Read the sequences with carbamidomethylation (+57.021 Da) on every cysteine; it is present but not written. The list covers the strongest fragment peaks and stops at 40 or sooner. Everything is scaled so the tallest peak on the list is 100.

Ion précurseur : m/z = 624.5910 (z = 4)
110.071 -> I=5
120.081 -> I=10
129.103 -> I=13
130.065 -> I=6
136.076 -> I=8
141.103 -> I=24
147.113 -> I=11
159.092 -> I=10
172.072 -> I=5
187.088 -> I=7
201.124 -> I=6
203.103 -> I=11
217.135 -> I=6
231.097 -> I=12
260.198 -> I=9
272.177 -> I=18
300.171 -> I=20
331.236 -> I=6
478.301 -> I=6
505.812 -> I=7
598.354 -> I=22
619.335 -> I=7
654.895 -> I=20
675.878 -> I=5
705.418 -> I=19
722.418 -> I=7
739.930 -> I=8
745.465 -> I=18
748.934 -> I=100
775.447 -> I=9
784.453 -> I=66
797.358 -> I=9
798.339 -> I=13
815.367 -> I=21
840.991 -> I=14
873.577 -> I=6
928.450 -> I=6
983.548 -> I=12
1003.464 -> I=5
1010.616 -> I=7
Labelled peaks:
147.113  y1
260.198  y2
331.236  y3
478.301  y4
745.465  y7
1010.616  y9
505.812  y9^2
598.354  y11^2
654.895  y12^2
705.418  y13^2
748.934  y14^2
784.453  y15^2
840.991  y16^2
983.548  y19^2
300.171  b2
815.367  b7
928.450  b8
129.103  y1-H2O
739.930  y14-H2O^2
775.447  y15-H2O^2
797.358  b7-H2O
798.339  b7-NH3
272.177  a2
172.072  NG internal
203.103  TE-CO internal
231.097  TE internal
110.071  imm(H)
120.081  imm(F)
159.092  imm(W)
Top candidate: IWTENGNLASTLGQHKGPIFALK (confidence 99%)
PTMs: none; Molecular formula: C114H179N31O32; Residues whose order the peaks leave open: I1-W2, T3-E4, N5-N7, G13-Q14, H15-K16, G17-I19

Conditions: The sample: run type: standard. The fragmentation method was HCD. No biological sample was used; the peptides were synthesised.